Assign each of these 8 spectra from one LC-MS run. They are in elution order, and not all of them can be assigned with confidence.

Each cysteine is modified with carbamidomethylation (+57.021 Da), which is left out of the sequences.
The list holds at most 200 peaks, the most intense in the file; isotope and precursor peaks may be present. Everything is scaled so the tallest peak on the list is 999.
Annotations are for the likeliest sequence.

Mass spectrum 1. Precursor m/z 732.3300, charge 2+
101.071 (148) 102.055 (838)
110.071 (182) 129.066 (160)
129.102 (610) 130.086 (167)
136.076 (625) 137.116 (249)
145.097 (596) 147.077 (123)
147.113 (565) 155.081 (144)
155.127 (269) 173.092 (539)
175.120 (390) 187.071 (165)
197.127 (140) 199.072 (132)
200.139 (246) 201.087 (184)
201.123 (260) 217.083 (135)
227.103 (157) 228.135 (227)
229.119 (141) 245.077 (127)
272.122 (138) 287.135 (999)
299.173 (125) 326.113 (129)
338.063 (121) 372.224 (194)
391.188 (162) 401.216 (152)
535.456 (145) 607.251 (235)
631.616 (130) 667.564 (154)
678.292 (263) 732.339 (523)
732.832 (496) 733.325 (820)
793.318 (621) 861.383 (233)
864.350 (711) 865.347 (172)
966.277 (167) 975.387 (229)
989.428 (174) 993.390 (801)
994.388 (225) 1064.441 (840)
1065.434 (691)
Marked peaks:
102.055: Imm-E
129.102: y_1-18
130.086: y_1-17
145.097: a_2
147.113: y_1
155.081: b_2-18
173.092: b_2
187.071: internal AN(+0.98)
199.072: internal SE-18
200.139: internal NL-28
201.087: internal AE
217.083: internal SE
228.135: internal NL
245.077: internal ED
272.122: internal AEA
287.135: b_3
299.173: internal ANL
391.188: y_3
607.251: y_5
678.292: y_6
793.318: y_7
864.350: y_8
865.347: y_8 iso1
975.387: y_9-18
993.390: y_9
994.388: y_9 iso1
1064.441: y_10
Proposed peptides:
  TANLAEAN(+0.98)ASEEDK | high, 99%
Modified residues: deamidation on N8

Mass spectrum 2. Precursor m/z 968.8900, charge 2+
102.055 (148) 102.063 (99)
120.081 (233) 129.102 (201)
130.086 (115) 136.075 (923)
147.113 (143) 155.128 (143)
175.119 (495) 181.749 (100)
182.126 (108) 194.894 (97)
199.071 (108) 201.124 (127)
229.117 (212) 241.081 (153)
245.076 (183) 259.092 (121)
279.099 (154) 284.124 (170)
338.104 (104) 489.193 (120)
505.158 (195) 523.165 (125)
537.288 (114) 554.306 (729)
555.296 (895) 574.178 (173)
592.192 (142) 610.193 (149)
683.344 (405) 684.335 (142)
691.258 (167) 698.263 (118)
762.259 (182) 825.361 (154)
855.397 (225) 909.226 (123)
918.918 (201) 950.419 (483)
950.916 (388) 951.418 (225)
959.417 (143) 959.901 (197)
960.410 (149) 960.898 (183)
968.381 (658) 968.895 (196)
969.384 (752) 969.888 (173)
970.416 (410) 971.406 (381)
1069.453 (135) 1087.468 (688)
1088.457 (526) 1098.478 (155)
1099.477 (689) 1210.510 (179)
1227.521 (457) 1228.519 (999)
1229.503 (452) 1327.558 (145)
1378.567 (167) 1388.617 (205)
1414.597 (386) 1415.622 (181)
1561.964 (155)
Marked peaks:
102.055: a_1
136.075: Imm-Y
175.119: y_1
201.124: internal VE-28
229.117: internal VE
241.081: internal EQ(+0.98)-18
245.076: b_2
259.092: internal EQ(+0.98)
279.099: internal DY
284.124: internal EPG
505.158: b_4-18
523.165: b_4
537.288: y_5-17
554.306: y_5
592.192: b_5-18
610.193: b_5
683.344: y_6
691.258: b_6-18
855.397: y_8
959.901: prec-18^2+
960.410: prec-18^2+ iso1
1099.477: y_10
1210.510: y_11-18
1228.519: y_11
1327.558: y_12
1414.597: y_13
Proposed peptides:
  EDYDSVEQ(+0.98)DGDEPGPQR | medium, 65%
  EDYDSVEQDGDEPGPQ(+0.98)R | very low, 30%

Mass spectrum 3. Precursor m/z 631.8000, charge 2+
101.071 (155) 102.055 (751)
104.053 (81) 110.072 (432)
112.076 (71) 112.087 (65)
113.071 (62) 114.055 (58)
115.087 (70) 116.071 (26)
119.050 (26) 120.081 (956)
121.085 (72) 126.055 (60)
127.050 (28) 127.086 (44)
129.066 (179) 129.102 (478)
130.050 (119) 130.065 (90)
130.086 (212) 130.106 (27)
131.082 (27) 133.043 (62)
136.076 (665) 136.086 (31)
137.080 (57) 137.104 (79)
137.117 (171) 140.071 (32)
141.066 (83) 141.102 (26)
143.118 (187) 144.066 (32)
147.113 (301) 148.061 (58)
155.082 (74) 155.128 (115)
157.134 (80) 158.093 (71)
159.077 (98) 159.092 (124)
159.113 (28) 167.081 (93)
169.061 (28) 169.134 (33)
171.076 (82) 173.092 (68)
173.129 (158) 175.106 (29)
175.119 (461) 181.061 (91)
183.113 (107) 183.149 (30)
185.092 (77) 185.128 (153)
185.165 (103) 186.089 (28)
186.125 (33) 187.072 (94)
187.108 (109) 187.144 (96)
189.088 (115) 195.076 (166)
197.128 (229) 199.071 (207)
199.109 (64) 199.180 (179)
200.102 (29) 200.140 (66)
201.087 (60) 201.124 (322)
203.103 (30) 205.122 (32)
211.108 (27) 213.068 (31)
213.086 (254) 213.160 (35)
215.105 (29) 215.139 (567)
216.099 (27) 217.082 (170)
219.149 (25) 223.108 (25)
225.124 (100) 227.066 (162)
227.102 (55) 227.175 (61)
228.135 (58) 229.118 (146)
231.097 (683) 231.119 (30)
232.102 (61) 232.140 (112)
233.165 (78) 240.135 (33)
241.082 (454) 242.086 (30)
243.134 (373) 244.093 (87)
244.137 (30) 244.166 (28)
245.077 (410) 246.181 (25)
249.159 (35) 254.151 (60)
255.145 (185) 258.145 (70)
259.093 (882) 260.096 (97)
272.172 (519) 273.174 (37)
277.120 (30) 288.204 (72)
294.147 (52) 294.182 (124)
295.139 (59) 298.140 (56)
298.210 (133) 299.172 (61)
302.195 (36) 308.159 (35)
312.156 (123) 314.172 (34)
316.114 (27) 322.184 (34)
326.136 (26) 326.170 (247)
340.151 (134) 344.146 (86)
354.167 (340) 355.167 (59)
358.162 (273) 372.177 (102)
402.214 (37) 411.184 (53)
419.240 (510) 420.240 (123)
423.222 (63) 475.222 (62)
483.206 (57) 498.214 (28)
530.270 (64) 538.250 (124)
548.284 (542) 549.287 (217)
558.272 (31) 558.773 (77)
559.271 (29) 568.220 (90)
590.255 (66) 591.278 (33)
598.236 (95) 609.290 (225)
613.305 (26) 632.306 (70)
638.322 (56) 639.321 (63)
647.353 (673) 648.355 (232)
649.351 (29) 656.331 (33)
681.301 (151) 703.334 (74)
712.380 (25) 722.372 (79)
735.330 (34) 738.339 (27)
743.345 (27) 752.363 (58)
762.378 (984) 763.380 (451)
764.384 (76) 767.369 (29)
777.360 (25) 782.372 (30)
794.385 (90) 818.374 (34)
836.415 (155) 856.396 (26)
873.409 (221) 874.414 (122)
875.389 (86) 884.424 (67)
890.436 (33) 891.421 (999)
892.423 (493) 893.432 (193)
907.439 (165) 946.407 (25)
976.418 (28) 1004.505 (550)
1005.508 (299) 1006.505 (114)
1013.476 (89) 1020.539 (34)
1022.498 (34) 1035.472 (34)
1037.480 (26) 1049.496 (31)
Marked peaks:
102.055: a_1
112.087: Imm-R-17
120.081: Imm-F
121.085: Imm-F iso1
158.093: y_1-17
175.119: y_1
187.108: internal DV-28
201.124: internal VE-28
211.108: internal VE-18
215.105: internal DV
215.139: internal EI-28
217.082: internal ED-28
225.124: internal EI-18
227.066: internal ED-18
229.118: internal VE
231.097: a_2
232.102: a_2 iso1
241.082: b_2-18
242.086: b_2-18 iso1
243.134: internal EI
244.137: internal EI iso1
245.077: internal ED
255.145: y_2-17
259.093: b_2
260.096: b_2 iso1
272.172: y_2
273.174: y_2 iso1
277.120: internal EF
326.136: internal EDV-18
340.151: internal IED-18
344.146: internal EDV
354.167: b_3-18
355.167: b_3-18 iso1
358.162: internal IED
372.177: b_3
402.214: y_3-17
419.240: y_3
420.240: y_3 iso1
483.206: b_4-18
530.270: y_4-18
548.284: y_4
549.287: y_4 iso1
558.272: y_9-18^2+
598.236: b_5-18
647.353: y_5
648.355: y_5 iso1
762.378: y_6
763.380: y_6 iso1
764.384: y_6 iso2
873.409: y_7-18
874.414: y_7-18 iso1
891.421: y_7
892.423: y_7 iso1
893.432: y_7 iso2
1004.505: y_8
1005.508: y_8 iso1
1006.505: y_8 iso2
Proposed peptides:
  EEIEDVEFPR | high, 99%
Modified residues: none

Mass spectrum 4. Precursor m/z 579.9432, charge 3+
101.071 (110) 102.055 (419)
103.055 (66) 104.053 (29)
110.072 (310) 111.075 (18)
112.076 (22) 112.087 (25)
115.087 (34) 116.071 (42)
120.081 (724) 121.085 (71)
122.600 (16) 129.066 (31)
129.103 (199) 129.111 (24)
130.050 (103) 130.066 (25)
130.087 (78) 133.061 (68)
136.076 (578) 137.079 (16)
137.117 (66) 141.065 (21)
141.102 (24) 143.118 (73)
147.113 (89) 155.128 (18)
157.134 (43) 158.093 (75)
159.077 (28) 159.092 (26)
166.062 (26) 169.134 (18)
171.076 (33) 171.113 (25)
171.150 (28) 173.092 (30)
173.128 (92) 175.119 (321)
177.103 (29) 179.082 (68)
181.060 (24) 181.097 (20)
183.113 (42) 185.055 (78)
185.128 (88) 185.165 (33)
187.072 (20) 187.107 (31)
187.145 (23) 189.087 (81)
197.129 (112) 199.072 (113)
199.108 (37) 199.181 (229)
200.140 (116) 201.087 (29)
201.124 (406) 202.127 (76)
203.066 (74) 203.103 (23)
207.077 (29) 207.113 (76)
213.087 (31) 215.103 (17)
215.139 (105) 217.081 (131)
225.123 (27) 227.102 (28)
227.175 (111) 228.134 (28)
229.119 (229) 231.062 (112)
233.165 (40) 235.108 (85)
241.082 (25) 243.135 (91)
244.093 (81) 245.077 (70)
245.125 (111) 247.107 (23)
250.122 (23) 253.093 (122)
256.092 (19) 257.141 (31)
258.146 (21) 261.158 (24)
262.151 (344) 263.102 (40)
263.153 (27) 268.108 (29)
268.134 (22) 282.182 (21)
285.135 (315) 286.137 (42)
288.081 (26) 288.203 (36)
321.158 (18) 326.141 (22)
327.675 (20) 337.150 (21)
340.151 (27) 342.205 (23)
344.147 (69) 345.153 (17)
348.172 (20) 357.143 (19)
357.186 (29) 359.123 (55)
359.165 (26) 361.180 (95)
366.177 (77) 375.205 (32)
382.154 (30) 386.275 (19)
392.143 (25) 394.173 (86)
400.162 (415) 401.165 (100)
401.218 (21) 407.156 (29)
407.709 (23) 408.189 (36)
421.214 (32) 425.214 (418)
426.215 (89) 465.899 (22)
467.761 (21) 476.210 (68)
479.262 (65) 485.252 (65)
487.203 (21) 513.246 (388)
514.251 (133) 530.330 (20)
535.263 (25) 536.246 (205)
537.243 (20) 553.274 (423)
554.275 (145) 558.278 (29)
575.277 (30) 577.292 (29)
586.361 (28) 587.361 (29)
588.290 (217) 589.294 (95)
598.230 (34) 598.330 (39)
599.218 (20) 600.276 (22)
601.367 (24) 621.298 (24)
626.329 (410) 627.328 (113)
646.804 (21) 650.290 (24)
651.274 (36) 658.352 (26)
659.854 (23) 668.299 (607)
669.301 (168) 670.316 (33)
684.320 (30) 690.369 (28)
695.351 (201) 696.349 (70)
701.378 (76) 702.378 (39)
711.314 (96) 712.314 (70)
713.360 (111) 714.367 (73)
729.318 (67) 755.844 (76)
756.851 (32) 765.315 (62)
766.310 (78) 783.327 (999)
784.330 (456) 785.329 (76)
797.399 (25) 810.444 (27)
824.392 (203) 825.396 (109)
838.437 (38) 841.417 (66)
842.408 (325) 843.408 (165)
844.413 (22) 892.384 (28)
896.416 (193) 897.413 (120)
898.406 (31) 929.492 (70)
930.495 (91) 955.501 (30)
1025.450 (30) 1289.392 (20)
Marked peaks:
101.071: Imm-Q
110.072: Imm-H
111.075: Imm-H iso1
112.087: Imm-R-17
120.081: Imm-F
121.085: Imm-F iso1
136.076: Imm-Y
137.079: Imm-Y iso1
158.093: y_1-17
173.128: internal LS-28
175.119: y_1
183.113: internal LS-18
189.087: internal SQ(+0.98)-28
199.072: internal SQ(+0.98)-18
199.181: internal LL-28
201.124: internal LS
202.127: internal LS iso1
203.066: internal DD-28
215.139: internal Q(+0.98)L-28
217.081: internal SQ(+0.98)
227.175: internal LL
229.119: internal DL
231.062: internal DD
243.135: internal Q(+0.98)L
244.093: internal DQ
245.125: y_2-17
253.093: internal HD
257.141: a_2
262.151: y_2
263.153: y_2 iso1
268.134: y_4-18^2+
285.135: b_2
286.137: b_2 iso1
326.141: y_5-17^2+
342.205: internal DLL
344.147: internal LDD
345.153: internal LDD iso1
357.186: b_6^2+
359.123: internal DDQ
366.177: internal HDL
382.154: b_3-18
400.162: b_3
401.165: b_3 iso1
407.156: internal DQY
408.189: y_3-17
425.214: y_3
426.215: y_3 iso1
479.262: internal HDLL
485.252: a_4
513.246: b_4
514.251: b_4 iso1
535.263: y_4-18
536.246: y_4-17
553.274: y_4
554.275: y_4 iso1
626.329: b_5
627.328: b_5 iso1
650.290: y_5-18
651.274: y_5-17
668.299: y_5
669.301: y_5 iso1
695.351: b_6-18
696.349: b_6-18 iso1
713.360: b_6
714.367: b_6 iso1
765.315: y_6-18
783.327: y_6
784.330: y_6 iso1
785.329: y_6 iso2
824.392: b_7-18
825.396: b_7-18 iso1
842.408: b_7
843.408: b_7 iso1
844.413: b_7 iso2
896.416: y_7
897.413: y_7 iso1
1025.450: y_8
Proposed peptides:
  FHDLLSQ(+0.98)LDDQYSR | fairly high, 90%
  FHDLLSQLDDQYSR picked at isotope +1 | very low, 5%
Modified residues: deamidation on Q7

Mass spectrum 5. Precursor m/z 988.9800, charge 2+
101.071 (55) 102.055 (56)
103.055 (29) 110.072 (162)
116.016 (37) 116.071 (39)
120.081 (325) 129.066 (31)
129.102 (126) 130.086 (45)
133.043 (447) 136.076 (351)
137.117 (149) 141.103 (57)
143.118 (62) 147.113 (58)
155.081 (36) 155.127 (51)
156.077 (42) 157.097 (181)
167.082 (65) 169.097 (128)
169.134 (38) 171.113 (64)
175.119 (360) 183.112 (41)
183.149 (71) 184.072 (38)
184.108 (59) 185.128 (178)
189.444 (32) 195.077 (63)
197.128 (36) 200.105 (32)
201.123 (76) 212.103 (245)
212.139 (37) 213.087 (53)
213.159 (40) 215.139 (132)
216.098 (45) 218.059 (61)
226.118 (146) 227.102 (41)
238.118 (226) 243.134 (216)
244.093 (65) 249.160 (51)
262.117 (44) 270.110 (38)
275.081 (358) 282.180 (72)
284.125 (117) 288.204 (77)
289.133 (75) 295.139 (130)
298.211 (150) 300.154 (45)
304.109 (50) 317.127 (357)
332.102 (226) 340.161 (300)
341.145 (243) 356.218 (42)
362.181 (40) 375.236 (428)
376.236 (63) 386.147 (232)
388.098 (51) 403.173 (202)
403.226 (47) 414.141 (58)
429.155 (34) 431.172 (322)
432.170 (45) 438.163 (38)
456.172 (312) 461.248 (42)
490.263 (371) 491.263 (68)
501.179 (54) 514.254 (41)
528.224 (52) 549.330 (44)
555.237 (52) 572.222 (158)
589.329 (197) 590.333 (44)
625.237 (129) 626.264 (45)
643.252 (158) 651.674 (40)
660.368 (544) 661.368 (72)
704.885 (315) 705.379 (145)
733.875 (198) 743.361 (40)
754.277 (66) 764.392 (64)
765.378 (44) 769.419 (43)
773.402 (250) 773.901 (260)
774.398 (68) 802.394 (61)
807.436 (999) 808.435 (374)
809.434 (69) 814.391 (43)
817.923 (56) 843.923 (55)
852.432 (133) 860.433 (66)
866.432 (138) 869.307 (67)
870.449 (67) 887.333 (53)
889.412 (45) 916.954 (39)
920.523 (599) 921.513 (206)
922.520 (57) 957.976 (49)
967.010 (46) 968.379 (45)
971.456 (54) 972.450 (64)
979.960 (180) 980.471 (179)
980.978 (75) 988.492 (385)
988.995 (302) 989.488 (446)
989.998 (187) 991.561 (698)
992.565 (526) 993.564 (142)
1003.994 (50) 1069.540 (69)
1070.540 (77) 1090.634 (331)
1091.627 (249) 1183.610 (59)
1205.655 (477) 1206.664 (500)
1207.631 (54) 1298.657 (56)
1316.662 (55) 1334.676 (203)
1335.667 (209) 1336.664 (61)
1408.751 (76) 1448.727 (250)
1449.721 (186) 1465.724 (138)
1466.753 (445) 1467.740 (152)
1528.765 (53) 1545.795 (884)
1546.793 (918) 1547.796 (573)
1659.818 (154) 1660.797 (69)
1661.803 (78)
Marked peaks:
102.055: Imm-E
120.081: Imm-F
129.102: a_2
133.043: Imm-C(cam)
143.118: internal VA-28
157.097: b_2
171.113: internal VA
175.119: y_1
183.112: internal SL-18
184.108: internal NP-28
185.128: internal AI
201.123: internal SL
212.103: internal NP
216.098: internal NE-28
218.059: internal GC
244.093: internal NE
275.081: internal CN
288.204: y_2
289.133: a_3
317.127: b_3
332.102: internal GCN
341.145: internal PNE
375.236: y_3
376.236: y_3 iso1
414.141: b_4-17
429.155: internal GCNP
431.172: b_4
456.172: internal PNED
490.263: y_4
491.263: y_4 iso1
528.224: b_5
589.329: y_5
590.333: y_5 iso1
625.237: b_6-17
660.368: y_6
661.368: y_6 iso1
754.277: b_7-17
764.392: y_14-18^2+
773.402: y_14^2+
773.901: y_14^2+ iso1
774.398: y_14^2+ iso2
807.436: y_7
808.435: y_7 iso1
809.434: y_7 iso2
869.307: b_8-17
920.523: y_8
968.379: b_9-17
979.960: prec-17^2+
991.561: y_9
992.565: y_9 iso1
993.564: y_9 iso2
1090.634: y_10
1205.655: y_11
1206.664: y_11 iso1
1448.727: y_13
1449.721: y_13 iso1
1528.765: y_14-17
1545.795: y_14
1546.793: y_14 iso1
1547.796: y_14 iso2
1659.818: y_15
Proposed peptides:
  VGCNPNEDVAIFAVDSLR picked at isotope +1 | fairly high, 85%
Modified residues: only the fixed ones

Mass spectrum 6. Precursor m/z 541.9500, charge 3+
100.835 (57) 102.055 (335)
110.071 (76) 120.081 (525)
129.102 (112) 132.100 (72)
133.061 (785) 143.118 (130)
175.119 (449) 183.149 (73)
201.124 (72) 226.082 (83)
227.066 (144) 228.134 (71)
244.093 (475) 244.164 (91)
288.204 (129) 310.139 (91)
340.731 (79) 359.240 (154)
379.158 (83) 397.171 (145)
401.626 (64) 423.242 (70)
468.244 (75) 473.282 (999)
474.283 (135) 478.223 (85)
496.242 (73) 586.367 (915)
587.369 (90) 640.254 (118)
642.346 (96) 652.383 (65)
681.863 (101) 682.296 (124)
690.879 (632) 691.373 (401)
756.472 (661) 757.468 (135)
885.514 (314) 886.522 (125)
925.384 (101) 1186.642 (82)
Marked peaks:
102.055: Imm-E
175.119: y_1
226.082: b_2-18
227.066: b_2-17
228.134: internal LN
244.093: b_2
288.204: y_2
310.139: internal PPN(+0.98)
359.240: y_3
397.171: internal PPN(+0.98)S
473.282: y_4
474.283: y_4 iso1
496.242: internal PPN(+0.98)SV
586.367: y_5
587.369: y_5 iso1
640.254: b_6
642.346: y_12^2+
690.879: y_13^2+
756.472: y_7
757.468: y_7 iso1
885.514: y_8
886.522: y_8 iso1
925.384: b_9
1186.642: y_11
Proposed peptides:
  DQPPN(+0.98)SVEGLLNALR | high, 99%
Modified residues: deamidation on N5

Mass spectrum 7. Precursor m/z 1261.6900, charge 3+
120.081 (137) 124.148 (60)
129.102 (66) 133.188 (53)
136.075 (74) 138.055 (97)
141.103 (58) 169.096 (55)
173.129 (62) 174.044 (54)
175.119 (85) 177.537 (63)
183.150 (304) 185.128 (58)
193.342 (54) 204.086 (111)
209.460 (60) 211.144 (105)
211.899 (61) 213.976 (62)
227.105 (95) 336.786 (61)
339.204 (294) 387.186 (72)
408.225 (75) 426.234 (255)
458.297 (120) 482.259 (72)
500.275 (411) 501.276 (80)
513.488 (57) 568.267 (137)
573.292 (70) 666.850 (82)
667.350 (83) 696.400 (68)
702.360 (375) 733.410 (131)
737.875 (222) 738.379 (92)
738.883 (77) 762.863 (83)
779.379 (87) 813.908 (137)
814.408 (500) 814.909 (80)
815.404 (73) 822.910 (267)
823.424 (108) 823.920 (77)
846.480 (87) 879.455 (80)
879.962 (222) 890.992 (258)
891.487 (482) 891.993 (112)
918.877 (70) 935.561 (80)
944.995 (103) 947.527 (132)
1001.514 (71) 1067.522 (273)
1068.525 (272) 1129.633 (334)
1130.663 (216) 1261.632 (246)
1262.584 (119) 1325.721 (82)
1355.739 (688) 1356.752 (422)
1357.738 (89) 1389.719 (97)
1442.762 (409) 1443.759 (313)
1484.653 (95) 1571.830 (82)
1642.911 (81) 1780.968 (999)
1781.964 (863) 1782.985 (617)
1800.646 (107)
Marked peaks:
129.102: y_1-18
339.204: internal PIQ
387.186: b_4
408.225: internal PPAAA
426.234: internal PIQS
458.297: y_4
482.259: b_5-18
500.275: b_5
501.276: b_5 iso1
568.267: internal PVGGQE
696.400: b_7
733.410: y_7
846.480: y_8
890.992: y_17^2+
891.487: y_17^2+ iso1
891.993: y_17^2+ iso2
947.527: y_18^2+
1067.522: b_11
1068.525: b_11 iso1
1129.633: y_11
1355.739: y_13
1356.752: y_13 iso1
1442.762: y_14
1443.759: y_14 iso1
1780.968: y_17
1781.964: y_17 iso1
Proposed peptides:
  ESGLLPVGGQEPPAAATSLLLPIQSPEPSVITSSPLTK picked at isotope +1 | fairly high, 90%
Modified residues: none

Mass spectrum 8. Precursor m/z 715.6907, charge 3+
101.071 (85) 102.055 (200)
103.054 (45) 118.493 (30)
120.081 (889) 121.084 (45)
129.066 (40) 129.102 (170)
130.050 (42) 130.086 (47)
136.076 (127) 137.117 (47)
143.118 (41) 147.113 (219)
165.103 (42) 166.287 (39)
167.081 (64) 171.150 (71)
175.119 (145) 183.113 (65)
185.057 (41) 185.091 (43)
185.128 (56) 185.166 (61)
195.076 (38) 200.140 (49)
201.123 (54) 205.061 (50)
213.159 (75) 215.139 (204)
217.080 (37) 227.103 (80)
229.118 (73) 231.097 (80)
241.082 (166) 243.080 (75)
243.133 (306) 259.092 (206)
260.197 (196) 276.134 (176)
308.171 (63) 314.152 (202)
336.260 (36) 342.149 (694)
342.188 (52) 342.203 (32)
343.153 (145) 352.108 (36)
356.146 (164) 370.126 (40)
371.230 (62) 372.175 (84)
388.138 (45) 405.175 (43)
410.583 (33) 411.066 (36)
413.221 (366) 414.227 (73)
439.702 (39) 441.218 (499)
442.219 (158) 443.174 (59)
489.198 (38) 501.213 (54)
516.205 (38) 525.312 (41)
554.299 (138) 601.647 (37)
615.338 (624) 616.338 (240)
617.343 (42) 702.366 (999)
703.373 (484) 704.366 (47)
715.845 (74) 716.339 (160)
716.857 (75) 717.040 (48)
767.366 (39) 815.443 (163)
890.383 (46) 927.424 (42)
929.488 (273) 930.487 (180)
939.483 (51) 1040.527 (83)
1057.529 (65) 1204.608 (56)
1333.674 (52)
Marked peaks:
101.071: Imm-Q
102.055: Imm-E
120.081: Imm-F
121.084: Imm-F iso1
129.102: y_1-18
130.086: y_1-17
147.113: y_1
167.081: internal SP-18
183.113: internal IS-18
185.091: internal SP
185.166: internal VL-28
201.123: internal IS
213.159: internal VL
215.139: internal LE-28
227.103: internal PE
231.097: internal EE-28
241.082: internal EE-18
243.080: b_2
243.133: internal LE
259.092: internal EE
260.197: y_2
276.134: internal FQ
308.171: y_5^2+
314.152: a_3
342.149: b_3
342.203: internal VLE
343.153: b_3 iso1
356.146: internal PEE
370.126: internal EEE-18
371.230: y_3-18
372.175: internal LEE
388.138: internal EEE
405.175: internal EFQ
413.221: a_4
414.227: a_4 iso1
441.218: b_4
442.219: b_4 iso1
443.174: internal SPEE
554.299: b_5
615.338: y_5
616.338: y_5 iso1
617.343: y_5 iso2
702.366: y_6
703.373: y_6 iso1
815.443: y_7
929.488: y_8
930.487: y_8 iso1
1040.527: y_9-17
1204.608: y_10
1333.674: y_11
Proposed peptides:
  (-17.03)-QMVVLEEEFQNISPEELK | high, 99%
Modified residues: cyclisation to pyroglutamate on the N-terminus

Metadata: The sample was sourced from Homo sapiens. FFPE slices deparaffinised, lysed in SDS/DTT, mixed with super-SILAC standard, FASP trypsin digestion, six-fraction SAX (pH 11–3), C18 StageTips; nanoLC on 50 cm C18 column, Q Exactive data-dependent HCD (top10 batch 1, top5 batch 2). The sample: material: formalin-fixed paraffin-embedded tumor tissue; clinical group: diffuse large B-cell lymphoma; mixed: patient tumor and super-SILAC cell line standard; extract: tryptic peptides, strong anion exchange fractionation. The protein sample was treated with trypsin for digestion. Dissociation method: HCD.